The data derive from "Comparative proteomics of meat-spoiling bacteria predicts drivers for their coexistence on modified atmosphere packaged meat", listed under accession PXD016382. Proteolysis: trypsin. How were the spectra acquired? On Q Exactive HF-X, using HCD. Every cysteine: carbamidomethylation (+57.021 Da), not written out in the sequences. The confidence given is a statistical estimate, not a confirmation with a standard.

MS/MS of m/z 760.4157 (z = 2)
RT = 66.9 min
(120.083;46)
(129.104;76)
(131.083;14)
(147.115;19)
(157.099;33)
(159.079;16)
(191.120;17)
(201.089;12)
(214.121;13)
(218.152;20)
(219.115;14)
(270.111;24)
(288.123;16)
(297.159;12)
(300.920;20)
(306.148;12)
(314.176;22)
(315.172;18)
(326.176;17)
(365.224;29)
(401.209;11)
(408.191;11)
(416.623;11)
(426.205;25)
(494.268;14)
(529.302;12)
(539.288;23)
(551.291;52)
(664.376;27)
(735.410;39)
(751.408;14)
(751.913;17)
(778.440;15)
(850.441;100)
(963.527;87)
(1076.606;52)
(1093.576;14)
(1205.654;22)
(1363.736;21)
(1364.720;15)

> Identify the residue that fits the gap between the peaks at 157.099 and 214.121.
The distance between the peaks is 57.022, which fits the residue mass of glycine (G), 57.021.

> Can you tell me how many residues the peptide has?
Length: 15 residues.

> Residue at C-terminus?
Lysine (K).

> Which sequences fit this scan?
GVGTELLDALGEFAK
ID confidence: 0.99

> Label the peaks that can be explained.
m/z 120.083: immonium F
m/z 129.104: a2
m/z 131.083: internal-GT-CO
m/z 147.115: y1
m/z 157.099: b2
m/z 159.079: internal-GT
m/z 191.120: internal-FA-CO
m/z 214.121: b3
m/z 218.152: y2
m/z 219.115: internal-FA
m/z 270.111: internal-GTE-H2O
m/z 288.123: internal-GTE
m/z 297.159: b4-H2O
m/z 315.172: b4
m/z 365.224: y3
m/z 401.209: internal-GTEL
m/z 426.205: b5-H2O
m/z 494.268: y4
m/z 539.288: b6-H2O
m/z 551.291: y5
m/z 664.376: y6
m/z 735.410: y7
m/z 751.408: prec-H2O^2
m/z 751.913: prec-H2O^2+i
m/z 850.441: y8
m/z 963.527: y9
m/z 1076.606: y10
m/z 1205.654: y11
m/z 1363.736: y13

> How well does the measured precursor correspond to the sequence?
The error is +15.7 ppm relative to the theoretical m/z of 760.4038.

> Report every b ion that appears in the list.
b2, b3 and b4.

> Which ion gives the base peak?
That peak, m/z 850.441, is y8: the last 8 residues (DALGEFAK), charge 1+.

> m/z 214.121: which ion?
The peak at m/z 214.121 comes from b3, that is, the first 3 residues (GVG), charge 1+.